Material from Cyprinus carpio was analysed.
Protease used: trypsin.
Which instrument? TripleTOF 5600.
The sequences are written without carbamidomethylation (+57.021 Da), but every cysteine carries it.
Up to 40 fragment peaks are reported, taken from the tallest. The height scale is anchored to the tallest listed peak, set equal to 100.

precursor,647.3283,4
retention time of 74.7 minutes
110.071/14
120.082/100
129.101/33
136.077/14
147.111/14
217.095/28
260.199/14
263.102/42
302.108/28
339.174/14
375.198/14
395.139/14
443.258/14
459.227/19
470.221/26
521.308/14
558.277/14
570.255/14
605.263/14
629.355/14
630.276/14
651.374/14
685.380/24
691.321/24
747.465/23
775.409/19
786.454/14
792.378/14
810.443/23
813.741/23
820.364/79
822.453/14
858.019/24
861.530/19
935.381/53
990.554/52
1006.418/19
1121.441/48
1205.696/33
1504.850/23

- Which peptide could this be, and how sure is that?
  FDEGRNTFDGEISKENLLNFIK (99%)

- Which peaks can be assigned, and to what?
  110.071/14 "?"
120.082/100 "Imm-F"
129.101/33 "y1-H2O"
136.077/14 "?"
147.111/14 "y1"
217.095/28 "?"
260.199/14 "y2"
263.102/42 "b2"
302.108/28 "?"
339.174/14 "?"
375.198/14 "?"
395.139/14 "?"
443.258/14 "?"
459.227/19 "?"
470.221/26 "?"
521.308/14 "y4"
558.277/14 "?"
570.255/14 "?"
605.263/14 "b5"
629.355/14 "?"
630.276/14 "?"
651.374/14 "y11-NH3++"
685.380/24 "?"
691.321/24 "?"
747.465/23 "y6"
775.409/19 "y20+++"
786.454/14 "?"
792.378/14 "?"
810.443/23 "y14++"
813.741/23 "y21+++"
820.364/79 "b7"
822.453/14 "?"
858.019/24 "?"
861.530/19 "y7"
935.381/53 "?"
990.554/52 "y8"
1006.418/19 "?"
1121.441/48 "?"
1205.696/33 "y10"
1504.850/23 "y13"

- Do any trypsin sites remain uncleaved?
  The count is 2, after R5 and K14.

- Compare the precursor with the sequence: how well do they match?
  Error in ppm: +3.1 (calculated m/z 647.3263).

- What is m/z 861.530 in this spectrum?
  m/z 861.530, ion y7, the last 7 residues (NLLNFIK), charge 1+.